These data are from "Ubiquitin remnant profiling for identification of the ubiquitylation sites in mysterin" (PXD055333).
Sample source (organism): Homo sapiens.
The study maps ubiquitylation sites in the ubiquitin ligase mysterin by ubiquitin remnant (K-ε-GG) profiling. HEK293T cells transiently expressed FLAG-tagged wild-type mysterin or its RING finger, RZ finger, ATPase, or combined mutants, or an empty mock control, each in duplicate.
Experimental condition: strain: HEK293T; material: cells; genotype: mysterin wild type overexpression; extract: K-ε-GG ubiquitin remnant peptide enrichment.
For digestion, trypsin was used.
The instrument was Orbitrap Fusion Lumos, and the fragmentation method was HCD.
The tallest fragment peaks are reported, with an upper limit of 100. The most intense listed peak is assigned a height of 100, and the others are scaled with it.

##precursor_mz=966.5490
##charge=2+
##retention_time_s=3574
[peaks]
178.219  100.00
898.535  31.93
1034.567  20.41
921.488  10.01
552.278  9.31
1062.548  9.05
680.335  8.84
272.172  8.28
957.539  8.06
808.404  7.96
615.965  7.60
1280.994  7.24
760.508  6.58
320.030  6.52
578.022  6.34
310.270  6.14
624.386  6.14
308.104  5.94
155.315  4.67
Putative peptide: TLAEHQQLIPLVEK(+114.04)AK
ID confidence: strong
Chemical formula: C86H146N24O26
Calculated mass: 1931.0840 Da
Precursor error: -0.3 ppm
Share of listed intensity explained: 36%
Cleavages seen: 5 of 15
Source protein: Ubiquitin carboxyl-terminal hydrolase isozyme L5 (UCHL5, Q9Y5K5)
Residues: 302-317
Taxon: Homo sapiens
Precursor neutral mass: 1931.083 Da
Order not shown by the fragments: T1-H5, P10-K16
Fragment assignments: 898.535 y7 | 552.278 b5 | 680.335 b6 | 808.404 b7 | 921.488 b8 | 1034.567 b9 | 957.539 precursor-H2O++